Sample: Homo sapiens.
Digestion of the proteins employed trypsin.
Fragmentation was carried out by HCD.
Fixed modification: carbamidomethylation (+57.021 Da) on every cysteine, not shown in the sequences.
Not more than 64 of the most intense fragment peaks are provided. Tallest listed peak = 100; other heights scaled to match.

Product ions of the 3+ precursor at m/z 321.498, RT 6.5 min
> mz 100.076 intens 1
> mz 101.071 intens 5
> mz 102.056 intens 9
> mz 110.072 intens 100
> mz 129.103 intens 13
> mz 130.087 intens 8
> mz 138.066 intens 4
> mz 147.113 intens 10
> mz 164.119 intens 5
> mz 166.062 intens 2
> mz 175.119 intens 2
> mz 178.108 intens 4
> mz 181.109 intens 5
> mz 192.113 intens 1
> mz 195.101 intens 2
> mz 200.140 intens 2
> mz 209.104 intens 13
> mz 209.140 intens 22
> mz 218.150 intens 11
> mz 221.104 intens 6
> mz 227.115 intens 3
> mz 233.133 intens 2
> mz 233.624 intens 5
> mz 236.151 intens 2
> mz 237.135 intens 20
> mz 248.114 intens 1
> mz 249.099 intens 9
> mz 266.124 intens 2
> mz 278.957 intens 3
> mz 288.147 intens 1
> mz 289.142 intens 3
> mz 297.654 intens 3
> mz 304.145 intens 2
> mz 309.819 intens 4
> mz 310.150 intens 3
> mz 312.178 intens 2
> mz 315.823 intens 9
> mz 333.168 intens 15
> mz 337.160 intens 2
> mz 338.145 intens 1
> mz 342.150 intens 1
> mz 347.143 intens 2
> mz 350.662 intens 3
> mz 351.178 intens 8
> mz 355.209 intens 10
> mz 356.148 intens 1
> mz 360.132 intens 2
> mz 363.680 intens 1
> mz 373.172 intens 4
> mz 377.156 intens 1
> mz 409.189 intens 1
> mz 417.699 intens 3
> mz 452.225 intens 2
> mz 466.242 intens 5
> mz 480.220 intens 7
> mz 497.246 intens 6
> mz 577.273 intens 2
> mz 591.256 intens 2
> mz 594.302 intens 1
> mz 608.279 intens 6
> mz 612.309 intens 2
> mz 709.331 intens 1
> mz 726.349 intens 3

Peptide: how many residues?
Residue count: 8.

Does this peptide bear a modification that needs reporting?
Negative.

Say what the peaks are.
y1+ +K at 147.113, y2+ +A at 218.150, y3+ +H at 355.209, y3++ at 178.108, y5+ +EQ at 612.309, y6+ +N at 726.349, y6++ at 363.680, b2+ +HV at 237.135, b3+ +N at 351.178, b4+ +E at 480.220, b5+ +Q at 608.279, b6++ +H at 373.172, y1-H2O+ at 129.103, y1-NH3+ at 130.087, y2-H2O+ at 200.140, y4-NH3+ at 466.242, y4-NH3++ at 233.624, y5-H2O+ at 594.302, y5-H2O++ at 297.654, y6-NH3+ at 709.331, b3-H2O+ at 333.168, b5-NH3+ at 591.256, a2+ at 209.140, a4+ at 452.225, parent-NH3+++ at 315.823, internal-HA-CO at 181.109, internal-HA at 209.104, internal-QH at 266.124, internal-QHA at 337.160, Q immonium at 101.071, E immonium at 102.056, H immonium at 110.072

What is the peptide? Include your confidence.
HVNEQHAK [0.99]

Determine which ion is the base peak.
m/z 110.072 is identified as H immonium, representing the immonium ion of histidine.

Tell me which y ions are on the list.
y1, y2, y3, y5 and y6.

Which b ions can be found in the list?
b2, b3, b4, b5 and b6.

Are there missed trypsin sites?
It has none.